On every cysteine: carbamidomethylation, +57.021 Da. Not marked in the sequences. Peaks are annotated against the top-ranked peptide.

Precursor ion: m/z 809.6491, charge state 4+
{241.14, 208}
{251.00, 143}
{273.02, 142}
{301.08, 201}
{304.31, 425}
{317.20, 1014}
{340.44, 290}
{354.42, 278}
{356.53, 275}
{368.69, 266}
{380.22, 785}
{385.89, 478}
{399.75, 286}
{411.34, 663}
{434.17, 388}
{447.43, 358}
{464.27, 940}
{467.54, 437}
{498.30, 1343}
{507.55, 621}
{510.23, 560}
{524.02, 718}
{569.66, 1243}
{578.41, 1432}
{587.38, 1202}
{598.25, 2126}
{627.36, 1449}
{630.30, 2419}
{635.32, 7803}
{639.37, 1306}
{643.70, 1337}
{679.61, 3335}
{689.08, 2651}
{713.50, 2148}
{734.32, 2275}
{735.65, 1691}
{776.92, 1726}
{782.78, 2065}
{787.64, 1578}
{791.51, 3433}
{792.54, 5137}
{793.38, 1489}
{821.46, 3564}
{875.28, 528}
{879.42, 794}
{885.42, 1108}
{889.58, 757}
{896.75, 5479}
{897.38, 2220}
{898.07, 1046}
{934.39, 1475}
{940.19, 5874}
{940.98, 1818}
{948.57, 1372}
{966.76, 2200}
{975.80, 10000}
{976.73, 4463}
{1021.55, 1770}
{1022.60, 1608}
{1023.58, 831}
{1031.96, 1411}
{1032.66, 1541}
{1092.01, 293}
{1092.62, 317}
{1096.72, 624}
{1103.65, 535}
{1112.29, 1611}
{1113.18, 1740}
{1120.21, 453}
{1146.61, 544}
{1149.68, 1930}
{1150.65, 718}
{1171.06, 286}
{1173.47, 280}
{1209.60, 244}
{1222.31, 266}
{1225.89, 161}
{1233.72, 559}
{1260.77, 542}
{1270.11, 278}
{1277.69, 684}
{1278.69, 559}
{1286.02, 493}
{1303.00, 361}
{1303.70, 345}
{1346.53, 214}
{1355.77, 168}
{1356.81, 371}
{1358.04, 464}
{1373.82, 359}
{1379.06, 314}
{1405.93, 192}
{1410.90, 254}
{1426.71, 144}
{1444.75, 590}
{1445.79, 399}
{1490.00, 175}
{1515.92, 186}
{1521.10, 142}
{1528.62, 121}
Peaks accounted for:
mz,ion
791.51,y7
1032.66,y9
689.08,y13(2+)
896.75,y17(2+)
598.25,y17(3+)
940.19,y18(2+)
627.36,y18(3+)
975.80,y19(2+)
1031.96,y20(2+)
1112.29,y21(2+)
380.22,b3
399.75,b7(2+)
885.42,b8
1173.47,b10
587.38,b10(2+)
643.70,b11(2+)
679.61,b12(2+)
1444.75,b13
1021.55,b19-H2O(2+)
1445.79,b13+i
Likeliest peptide: LHEPYASSQCIASPNFGTVSGLKPASM[Oxidation]LEK [0.90]
PTMs: oxidation on M27 | Chemical formula: C141H223N37O46S2 | Intensity explained: 37% | Bond coverage: 11 of 29 | Protein: Centriolar coiled-coil protein of 110 kDa (CCP110, O43303) | Position in protein: 504-533 | Observed mass: 3234.567 Da

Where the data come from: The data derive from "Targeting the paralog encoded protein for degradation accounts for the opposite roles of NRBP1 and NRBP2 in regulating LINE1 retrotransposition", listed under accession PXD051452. Sampled organism(s): Homo sapiens. Conditions of this sample: strain: MCF-7; material: cells; extract: immunoprecipitate, in-gel trypsin digest. The proteins were cleaved with trypsin. Fragment tolerance: 0.5 m/z.